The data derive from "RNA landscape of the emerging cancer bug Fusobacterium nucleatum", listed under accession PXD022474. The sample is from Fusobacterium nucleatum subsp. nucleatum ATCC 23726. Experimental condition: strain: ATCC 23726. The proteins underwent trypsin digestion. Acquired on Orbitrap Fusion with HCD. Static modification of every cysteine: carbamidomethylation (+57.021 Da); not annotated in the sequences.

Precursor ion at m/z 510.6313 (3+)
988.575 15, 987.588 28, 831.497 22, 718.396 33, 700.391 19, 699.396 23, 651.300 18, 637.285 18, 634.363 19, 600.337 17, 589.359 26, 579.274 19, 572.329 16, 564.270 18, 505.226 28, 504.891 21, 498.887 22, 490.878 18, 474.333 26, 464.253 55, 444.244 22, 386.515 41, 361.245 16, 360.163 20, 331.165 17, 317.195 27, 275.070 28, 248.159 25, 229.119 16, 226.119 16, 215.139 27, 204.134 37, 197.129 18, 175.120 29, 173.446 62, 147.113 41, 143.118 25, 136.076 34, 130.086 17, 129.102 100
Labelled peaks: 147.113 y_1 +K; 248.159 y_2 +T; 361.245 y_3 +L; 474.333 y_4 +L; 589.359 y_5 +N[Deamidated]; 718.396 y_6 +E; 831.497 y_7 +I; 987.588 y_9 +GV; 600.337 b_6; 699.396 b_7 +V; 129.102 y_1-18; 130.086 y_1-17; 572.329 y_5-17; 700.391 y_6-18; 331.165 SDK internal; 444.244 SDKI internal
Possible peptides:
  VSDKIGVIEN[Deamidated]LLTK, 98%
Modifications: deamidation on N10 | Mass error: +0.6 ppm | Cleavages seen: 9 of 13 | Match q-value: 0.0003 | Order not shown by the fragments: V1-I5